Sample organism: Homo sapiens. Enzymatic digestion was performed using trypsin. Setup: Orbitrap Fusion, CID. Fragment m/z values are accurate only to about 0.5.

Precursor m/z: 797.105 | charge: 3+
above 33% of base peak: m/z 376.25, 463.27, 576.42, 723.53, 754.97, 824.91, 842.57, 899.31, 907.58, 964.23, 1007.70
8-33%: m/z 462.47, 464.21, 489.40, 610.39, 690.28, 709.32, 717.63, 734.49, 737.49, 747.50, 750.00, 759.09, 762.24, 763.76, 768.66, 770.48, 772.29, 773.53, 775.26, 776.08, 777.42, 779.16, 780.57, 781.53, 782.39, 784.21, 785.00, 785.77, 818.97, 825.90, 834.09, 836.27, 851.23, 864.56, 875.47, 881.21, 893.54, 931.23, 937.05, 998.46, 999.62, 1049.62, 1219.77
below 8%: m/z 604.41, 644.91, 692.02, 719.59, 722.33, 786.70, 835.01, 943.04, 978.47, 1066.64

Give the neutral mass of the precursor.
The expression (m/z − 1.00728) × 3 evaluates to 2388.293 Da.

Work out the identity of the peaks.
376.25 (y1 +K(tmt)); 463.27 (y2 +S); 576.42 (y3 +L); 723.53 (y4 +F); 893.54 (y13++); 604.41 (b3 +(tmt)-VFQ); 864.56 (b5 +FL); 978.47 (b6 +N); 1049.62 (b7 +A); 1219.77 (b8 +K(ac)); 610.39 (b8++); 690.28 (b9++ +C(cam)); 754.97 (b10++ +E); 834.09 (b12++ +SA); 907.58 (b13++ +F); 964.23 (b14++ +L); 1007.70 (b15++ +S); 824.91 (b12-H2O++); 464.21 (y2 13C)

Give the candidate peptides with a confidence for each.
1. (tmt)-VFQFLNAK(ac)C(cam)ESAFLSK(tmt) (very strong, 99%)

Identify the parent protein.
Large ribosomal subunit protein eL24 (RPL24, P83731), residues 28 to 43.